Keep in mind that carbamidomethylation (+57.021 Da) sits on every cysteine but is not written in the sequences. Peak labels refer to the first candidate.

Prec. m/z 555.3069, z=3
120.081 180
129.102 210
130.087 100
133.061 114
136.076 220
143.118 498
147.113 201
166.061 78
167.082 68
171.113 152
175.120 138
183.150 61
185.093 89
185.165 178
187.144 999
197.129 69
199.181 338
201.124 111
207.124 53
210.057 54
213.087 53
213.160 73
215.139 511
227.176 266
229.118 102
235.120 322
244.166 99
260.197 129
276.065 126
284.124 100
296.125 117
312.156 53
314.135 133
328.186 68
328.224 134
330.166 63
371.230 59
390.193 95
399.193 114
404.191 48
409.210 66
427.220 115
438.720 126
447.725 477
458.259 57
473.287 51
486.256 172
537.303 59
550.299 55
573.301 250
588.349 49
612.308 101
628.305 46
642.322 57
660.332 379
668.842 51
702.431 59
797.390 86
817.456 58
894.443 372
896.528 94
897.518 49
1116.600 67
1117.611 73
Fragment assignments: y1 +R = 175.120; y5 = 573.301; y6 +S = 660.332; y7 +H = 797.390; y8 +P = 894.443; y8^2+ = 447.725; y11^2+ +LTD = 612.308; y12^2+ +L = 668.842; b2 +TL = 215.139; b3 +L = 328.224; y6-H2O = 642.322; y7-H2O^2+ = 390.193; y8-H2O^2+ = 438.720; b2-H2O = 197.129; b10-H2O^2+ = 537.303; a2 = 187.144; SP-H2O internal = 167.082; SP internal = 185.093; LL-CO internal = 199.181; PH-CO internal = 207.124; DP internal = 213.087; LL internal = 227.176; PH internal = 235.120; TDP-H2O internal = 296.125; LTD-H2O internal = 312.156; TDP internal = 314.135; LTD internal = 330.166; LTDP internal = 427.220
Peptide matches:
  TLLLLTDPHSPETAR (confidence 99%)
Calculated mass: 1662.8941 Da | Cleavages seen: 8 of 14 | Species: Caenorhabditis elegans | Neutral mass: 1662.899 Da | Stretches of unproven order: T1-L2, L5-D7, P11-A14

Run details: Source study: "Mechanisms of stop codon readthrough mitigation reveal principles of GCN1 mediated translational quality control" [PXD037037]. Species in the dataset: Caenorhabditis elegans and Homo sapiens. The protein sample was treated with trypsin for digestion. Spectra from Q Exactive HF, fragmentation method HCD.